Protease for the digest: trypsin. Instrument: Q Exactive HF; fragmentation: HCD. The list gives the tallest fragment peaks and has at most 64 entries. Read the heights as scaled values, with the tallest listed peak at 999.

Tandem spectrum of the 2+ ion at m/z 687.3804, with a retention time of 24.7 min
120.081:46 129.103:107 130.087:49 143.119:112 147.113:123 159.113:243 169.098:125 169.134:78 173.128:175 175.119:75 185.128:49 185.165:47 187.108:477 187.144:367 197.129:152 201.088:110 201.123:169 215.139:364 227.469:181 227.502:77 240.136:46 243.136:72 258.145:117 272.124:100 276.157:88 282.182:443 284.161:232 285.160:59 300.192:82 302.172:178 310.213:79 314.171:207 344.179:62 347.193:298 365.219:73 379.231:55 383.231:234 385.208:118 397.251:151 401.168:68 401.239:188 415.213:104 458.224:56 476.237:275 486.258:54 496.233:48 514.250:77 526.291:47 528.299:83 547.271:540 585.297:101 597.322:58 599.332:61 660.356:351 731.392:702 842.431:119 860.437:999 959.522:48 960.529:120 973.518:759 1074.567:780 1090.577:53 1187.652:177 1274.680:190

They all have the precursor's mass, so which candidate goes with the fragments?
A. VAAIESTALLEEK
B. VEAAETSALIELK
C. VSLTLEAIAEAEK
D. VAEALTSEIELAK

(C)
b and y ions matched to peaks: 3 for A, 2 for B, 15 for C and 2 for D.

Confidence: firm
Peak identities: 860.437 y8, 1074.567 y10, 973.518 y9, 731.392 y7, 547.271 y5, 187.108 b2, 282.182 b3-H2O, 187.144 LT-CO internal, 215.139 LT internal, 660.356 y6, 347.193 y3, 476.237 y4, 159.113 a2, 383.231 b4-H2O, 284.161 SLT-H2O internal, 314.171 LEA internal, 1274.680 y12, 401.239 b4, 302.172 SLT internal, 1187.652 y11, 173.128 SL-CO internal, 201.123 SL internal, 197.129 LT-H2O internal, 169.098 b2-H2O, 147.113 y1, 842.431 y8-H2O, 385.208 EAIA internal, 258.145 y2-H2O, 201.088 EA internal, 129.103 y1-H2O, 272.124 AEA internal, 276.157 y2, 300.192 b3, 401.168 AEAE internal, 344.179 TLE internal, 458.224 y4-H2O, 130.087 y1-NH3, 185.128 AI internal